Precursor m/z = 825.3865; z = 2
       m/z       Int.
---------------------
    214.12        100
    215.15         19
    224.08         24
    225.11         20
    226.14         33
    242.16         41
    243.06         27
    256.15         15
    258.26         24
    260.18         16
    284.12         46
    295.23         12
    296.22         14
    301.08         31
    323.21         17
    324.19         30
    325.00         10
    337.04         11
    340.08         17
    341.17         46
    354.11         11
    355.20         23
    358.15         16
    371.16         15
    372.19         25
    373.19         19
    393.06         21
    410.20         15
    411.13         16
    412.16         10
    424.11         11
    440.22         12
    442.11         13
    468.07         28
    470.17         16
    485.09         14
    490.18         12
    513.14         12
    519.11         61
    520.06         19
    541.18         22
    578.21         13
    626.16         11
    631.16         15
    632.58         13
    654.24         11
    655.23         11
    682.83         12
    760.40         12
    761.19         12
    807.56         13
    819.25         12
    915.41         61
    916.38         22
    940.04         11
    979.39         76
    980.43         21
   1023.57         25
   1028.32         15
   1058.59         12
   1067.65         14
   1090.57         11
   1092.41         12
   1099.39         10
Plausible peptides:
#1 WNGEALPESM(+15.99)PQFK (probable, 90%)
Chemical formula: C74H108N18O23S | Monoisotopic mass: 1648.7555 Da | Mass error: +1.8 ppm | Bond coverage: 5 of 13 | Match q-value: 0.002 | From protein: NADH dehydrogenase-like protein YutJ (yutJ, O32117) | Order not shown by the fragments: W1-N2, E4-A5, P7-M10, P11-K14
Ion assignments: 284.12 [b2-NH3+] | 301.08 [b2+] | 340.08 [b3-H2O+] | 341.17 [b3-NH3+] | 358.15 [b3+] | 470.17 [b4-NH3+] | 490.18 [y8++] | 519.11 [y4+] | 520.06 [y4+ M+1] | 541.18 [b5-NH3+] | 654.24 [b6-NH3+] | 979.39 [y8+] | 980.43 [y8+ M+1] | 1092.41 [y9+]

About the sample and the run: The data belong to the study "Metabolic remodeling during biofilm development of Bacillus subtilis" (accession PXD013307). The sample analysed here came from Bacillus subtilis subsp. subtilis NCIB 3610 = ATCC 6051 = DSM 10. Experimental condition: strain: NCIB 3610; material: pellicle biofilm cells; time: 32 h. Digestion protease: trypsin. Fragmentation | HCD. Low-resolution MS/MS; allow 0.5 m/z on fragment masses.